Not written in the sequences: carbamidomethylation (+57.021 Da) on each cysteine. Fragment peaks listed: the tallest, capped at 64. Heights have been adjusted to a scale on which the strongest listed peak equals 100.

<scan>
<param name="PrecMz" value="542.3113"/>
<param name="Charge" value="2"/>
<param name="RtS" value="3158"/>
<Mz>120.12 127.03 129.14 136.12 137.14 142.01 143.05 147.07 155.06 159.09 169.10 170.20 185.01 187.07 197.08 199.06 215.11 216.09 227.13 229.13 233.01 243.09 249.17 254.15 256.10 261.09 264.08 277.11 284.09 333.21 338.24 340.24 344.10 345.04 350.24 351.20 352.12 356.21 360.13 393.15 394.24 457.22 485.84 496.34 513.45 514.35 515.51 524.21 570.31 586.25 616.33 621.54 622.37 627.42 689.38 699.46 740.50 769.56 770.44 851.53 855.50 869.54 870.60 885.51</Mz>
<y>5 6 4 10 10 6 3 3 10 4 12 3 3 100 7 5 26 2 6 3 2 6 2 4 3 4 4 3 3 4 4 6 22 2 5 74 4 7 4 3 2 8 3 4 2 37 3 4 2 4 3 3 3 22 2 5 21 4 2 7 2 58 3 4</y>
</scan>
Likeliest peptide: DVELLYPVK(+8)
How sure: confident
Also possible: none in contention
Explained intensity: 71% | Backbone bonds with an ion: 7 of 8 | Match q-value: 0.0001 | From protein: Epoxide hydrolase 1 (EPHX1, P07099) | Order not fixed by the main ion series: D1-V2
What each peak is:
a2+	187.07
y3+	351.20
y7+	869.54
y4+	514.35
b2+	215.11
b3+	344.10
y5+	627.42
y6+	740.50
immonium Y	136.12
y1+	155.06
b4+	457.22
y7-H2O+	851.53
b2-H2O+	197.08
y3+ isotope	352.12
y2+	254.15
y4-H2O+	496.34
y3-H2O+	333.21
y7+ isotope	870.60
y4+ isotope	515.51
b5+	570.31

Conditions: Material from Homo sapiens was analysed. Conditions of this sample: strain: HEK293 Flp-In T-REx; material: whole cell lysate; medium: SILAC DMEM high glucose with 10% dialyzed FBS; time: 72 h after siRNA transfection; silac mix: TRABD siRNA versus non-targeting siRNA. Proteins were subjected to digestion with trypsin. The mass spectrometer used was Orbitrap Ascend, with HCD as the fragmentation method. MS2 resolution: low (0.5 m/z tolerance).